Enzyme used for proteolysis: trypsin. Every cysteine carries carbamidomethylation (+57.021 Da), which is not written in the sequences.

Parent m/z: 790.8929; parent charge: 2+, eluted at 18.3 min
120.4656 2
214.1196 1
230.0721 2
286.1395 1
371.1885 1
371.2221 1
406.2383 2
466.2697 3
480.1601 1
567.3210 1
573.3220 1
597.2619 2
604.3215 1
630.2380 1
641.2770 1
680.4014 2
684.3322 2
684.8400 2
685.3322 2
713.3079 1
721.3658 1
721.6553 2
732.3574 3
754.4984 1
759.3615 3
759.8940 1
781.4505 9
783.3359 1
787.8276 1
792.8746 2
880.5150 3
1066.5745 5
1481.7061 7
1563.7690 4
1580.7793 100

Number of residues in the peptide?
Residues: 14.

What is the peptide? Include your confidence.
VNDGEGQ[+0.9840]VTLTYKR
Assignment confidence: 98%

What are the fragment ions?
m/z 214.1196: b2
m/z 466.2697: y3
m/z 567.3210: y4
m/z 680.4014: y5
m/z 684.3322: y12 2+
m/z 684.8400: y12 2+ iso1
m/z 732.3574: y13-H2O 2+
m/z 781.4505: y6
m/z 880.5150: y7
m/z 1066.5745: y9
m/z 1481.7061: y13
m/z 1580.7793: parent

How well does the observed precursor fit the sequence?
Using the theoretical m/z of 790.8994, one obtains an error of -8.2 ppm.

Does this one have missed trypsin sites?
Yes: after K13 (1 in all).

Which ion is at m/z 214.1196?
The signal at m/z 214.1196 is annotated b2: the first 2 residues (VN), charge 1+.